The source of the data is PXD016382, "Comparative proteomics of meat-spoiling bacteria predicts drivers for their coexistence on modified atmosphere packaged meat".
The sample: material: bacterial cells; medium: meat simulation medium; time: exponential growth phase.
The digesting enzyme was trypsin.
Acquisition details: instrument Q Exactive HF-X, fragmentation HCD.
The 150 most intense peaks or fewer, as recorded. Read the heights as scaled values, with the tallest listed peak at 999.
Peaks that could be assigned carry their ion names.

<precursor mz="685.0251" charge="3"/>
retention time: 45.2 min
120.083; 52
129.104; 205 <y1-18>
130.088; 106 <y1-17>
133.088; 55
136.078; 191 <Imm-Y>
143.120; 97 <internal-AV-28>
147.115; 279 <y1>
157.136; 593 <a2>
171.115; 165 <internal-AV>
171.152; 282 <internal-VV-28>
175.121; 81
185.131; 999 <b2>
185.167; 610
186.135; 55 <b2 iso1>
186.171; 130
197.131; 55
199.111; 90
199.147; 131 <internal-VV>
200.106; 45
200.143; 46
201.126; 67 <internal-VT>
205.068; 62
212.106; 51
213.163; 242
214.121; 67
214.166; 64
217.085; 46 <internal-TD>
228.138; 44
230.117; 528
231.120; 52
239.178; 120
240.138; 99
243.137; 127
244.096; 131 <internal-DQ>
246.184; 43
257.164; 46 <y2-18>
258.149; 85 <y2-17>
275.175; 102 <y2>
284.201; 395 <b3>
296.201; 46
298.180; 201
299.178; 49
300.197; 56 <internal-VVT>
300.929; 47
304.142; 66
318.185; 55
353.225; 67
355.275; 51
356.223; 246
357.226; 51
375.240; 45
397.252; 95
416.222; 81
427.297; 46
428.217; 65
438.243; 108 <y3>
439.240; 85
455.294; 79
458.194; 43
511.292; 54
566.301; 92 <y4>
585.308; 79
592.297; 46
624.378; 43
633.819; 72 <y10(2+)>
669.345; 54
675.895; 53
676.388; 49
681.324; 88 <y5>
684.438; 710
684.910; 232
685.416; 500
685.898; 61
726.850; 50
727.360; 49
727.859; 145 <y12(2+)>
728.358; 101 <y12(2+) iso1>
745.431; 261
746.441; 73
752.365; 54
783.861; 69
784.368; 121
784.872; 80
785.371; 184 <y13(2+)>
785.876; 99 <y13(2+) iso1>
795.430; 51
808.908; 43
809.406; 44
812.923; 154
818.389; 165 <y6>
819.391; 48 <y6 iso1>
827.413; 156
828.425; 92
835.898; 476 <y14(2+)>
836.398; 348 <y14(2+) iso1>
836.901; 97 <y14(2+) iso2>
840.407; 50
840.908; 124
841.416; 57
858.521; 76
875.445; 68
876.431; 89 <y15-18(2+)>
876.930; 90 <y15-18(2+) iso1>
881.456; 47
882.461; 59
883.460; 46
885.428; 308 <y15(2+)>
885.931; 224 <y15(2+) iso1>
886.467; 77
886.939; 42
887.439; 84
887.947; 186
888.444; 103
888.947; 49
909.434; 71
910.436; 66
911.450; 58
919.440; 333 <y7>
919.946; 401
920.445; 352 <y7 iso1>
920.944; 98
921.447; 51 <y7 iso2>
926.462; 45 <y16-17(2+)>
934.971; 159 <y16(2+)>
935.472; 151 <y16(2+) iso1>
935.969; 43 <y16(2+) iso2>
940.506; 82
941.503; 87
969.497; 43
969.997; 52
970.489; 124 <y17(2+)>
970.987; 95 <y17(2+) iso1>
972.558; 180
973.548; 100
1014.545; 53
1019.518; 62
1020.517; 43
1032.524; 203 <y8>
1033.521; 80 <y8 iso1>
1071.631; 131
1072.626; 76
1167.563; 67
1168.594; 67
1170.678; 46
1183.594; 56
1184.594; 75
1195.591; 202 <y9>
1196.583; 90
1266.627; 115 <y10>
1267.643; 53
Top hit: IAVVTDSTAYLTHDQYQK (confident)
Modified residues: none
Molecular formula: C91H141N23O31
Explained intensity: 46%
Bond coverage: 16 of 17
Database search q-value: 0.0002
From protein: DegV family protein (RAK27_08935, A0AAW9JYS1)
Taxon: Carnobacterium maltaromaticum
Stretches of unproven order: S7-T8